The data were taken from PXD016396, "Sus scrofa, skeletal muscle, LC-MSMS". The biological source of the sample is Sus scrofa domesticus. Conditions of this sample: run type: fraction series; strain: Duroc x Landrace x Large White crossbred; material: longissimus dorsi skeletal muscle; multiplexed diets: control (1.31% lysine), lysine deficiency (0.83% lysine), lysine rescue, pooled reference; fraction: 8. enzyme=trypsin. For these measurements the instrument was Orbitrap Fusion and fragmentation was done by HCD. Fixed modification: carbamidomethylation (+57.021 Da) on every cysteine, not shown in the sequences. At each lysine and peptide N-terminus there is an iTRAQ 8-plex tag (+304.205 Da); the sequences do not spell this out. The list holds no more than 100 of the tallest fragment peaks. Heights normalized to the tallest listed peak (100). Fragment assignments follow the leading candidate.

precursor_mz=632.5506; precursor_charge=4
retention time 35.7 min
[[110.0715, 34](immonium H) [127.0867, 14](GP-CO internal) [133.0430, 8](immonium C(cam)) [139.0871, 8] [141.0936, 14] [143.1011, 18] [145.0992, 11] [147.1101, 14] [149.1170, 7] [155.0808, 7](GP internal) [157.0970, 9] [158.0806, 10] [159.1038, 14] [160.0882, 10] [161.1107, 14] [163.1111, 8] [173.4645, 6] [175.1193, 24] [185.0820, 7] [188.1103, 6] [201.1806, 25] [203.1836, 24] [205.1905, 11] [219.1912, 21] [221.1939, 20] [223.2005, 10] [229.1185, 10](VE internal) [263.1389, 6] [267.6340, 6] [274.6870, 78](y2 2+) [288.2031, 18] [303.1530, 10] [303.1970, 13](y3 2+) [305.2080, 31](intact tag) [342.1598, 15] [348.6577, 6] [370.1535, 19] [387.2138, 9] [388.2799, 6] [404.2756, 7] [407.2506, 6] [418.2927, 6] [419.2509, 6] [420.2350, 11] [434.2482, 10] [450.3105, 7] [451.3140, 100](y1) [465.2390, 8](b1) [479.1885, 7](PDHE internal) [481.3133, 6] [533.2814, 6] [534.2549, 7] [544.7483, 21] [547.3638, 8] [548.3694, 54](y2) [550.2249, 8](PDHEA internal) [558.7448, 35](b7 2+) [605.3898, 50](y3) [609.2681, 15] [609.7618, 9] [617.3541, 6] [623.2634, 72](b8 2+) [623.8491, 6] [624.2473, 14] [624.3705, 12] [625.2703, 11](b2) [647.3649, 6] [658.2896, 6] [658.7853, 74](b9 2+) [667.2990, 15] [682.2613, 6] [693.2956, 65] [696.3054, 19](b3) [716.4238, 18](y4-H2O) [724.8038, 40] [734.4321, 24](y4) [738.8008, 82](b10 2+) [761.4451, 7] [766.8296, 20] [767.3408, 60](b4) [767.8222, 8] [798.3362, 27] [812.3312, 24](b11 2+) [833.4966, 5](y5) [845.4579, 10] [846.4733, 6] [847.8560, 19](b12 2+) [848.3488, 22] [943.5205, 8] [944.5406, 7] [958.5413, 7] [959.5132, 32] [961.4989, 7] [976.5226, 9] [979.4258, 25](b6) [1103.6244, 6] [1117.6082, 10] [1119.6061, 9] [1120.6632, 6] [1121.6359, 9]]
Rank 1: CCAAPDHEACFAVEGPK (firm, 99%)
Modifications: only the fixed ones
Elemental formula: C93[13C]14H167N29[15N]2O33S3
Calculated mass: 2526.1915 Da
Intensity explained: 50%
Cleavages seen: 15 of 16
Neutral mass: 2526.173 Da